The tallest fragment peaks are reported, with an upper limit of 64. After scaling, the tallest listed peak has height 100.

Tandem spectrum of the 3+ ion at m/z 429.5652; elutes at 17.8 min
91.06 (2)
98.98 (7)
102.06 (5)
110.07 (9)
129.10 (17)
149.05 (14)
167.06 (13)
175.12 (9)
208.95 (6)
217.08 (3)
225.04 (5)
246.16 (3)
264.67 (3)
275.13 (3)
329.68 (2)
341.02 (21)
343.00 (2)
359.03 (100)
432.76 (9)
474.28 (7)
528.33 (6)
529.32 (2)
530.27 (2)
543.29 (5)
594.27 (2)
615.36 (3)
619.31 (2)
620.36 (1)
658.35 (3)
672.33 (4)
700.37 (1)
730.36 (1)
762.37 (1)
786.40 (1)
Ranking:
- SRADLESPQRK (fairly confident, 90%)
Modified residues: none
Chemical formula: C52H91N19O19
Theoretical neutral mass: 1285.6739 Da
Precursor mass error: -0.1 ppm
Matched intensity: 15%
Bond coverage: 3 of 10
Measured neutral mass: 1285.674 Da
Matched peaks: 102.06 = imm E | 129.10 = y1-H2O | 264.67 = y4^2 | 528.33 = y4 | 543.29 = b5 | 615.36 = y5 | 672.33 = b6

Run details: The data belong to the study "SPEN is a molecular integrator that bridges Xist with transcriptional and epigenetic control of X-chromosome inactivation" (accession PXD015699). The analysed material came from Mus musculus. Sample details: material: nuclear extract; extract: GFP-trap immunoprecipitate. The protein sample was treated with trypsin for digestion. Fragment spectra were generated by HCD and measured on Q Exactive HF-X.